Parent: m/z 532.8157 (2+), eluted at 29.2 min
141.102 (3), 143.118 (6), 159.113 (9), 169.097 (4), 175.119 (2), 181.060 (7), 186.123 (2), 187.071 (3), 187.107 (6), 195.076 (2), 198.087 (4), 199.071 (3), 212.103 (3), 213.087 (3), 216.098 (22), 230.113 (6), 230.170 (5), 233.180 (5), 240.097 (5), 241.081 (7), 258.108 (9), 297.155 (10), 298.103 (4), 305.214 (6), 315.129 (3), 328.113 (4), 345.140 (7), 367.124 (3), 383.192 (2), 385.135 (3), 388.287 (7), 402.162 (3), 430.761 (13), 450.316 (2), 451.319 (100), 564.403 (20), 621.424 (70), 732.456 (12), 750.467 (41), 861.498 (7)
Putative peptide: VSQEGLK(+304.21) (99%)
PTMs: a TMTpro tag on K7; Explained intensity: 83%; Bond coverage: 5 of 6; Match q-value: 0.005; Protein: Apolipoprotein B-100 (APOB, P04114); Species: Homo sapiens; Stretches of unproven order: V1-S2
Assignments: [(159.11, "a2"), (169.10, "b2-H2O"), (187.07, "EG internal"), (187.11, "b2"), (198.09, "SQ-H2O internal"), (216.10, "SQ internal"), (230.11, "QE-CO internal"), (240.10, "QE-H2O internal"), (258.11, "QE internal"), (297.16, "b3-H2O"), (305.21, "cleaved tag"), (315.13, "QEG internal"), (345.14, "SQE internal"), (402.16, "SQEG internal"), (430.76, "y5-H2O++"), (451.32, "y1"), (564.40, "y2"), (621.42, "y3"), (732.46, "y4-H2O"), (750.47, "y4"), (861.50, "y5-NH3")]

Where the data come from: Sample origin: Homo sapiens. Proteolytic enzyme: trypsin. The spectra come from Orbitrap Exploris 480, and fragmentation was by HCD.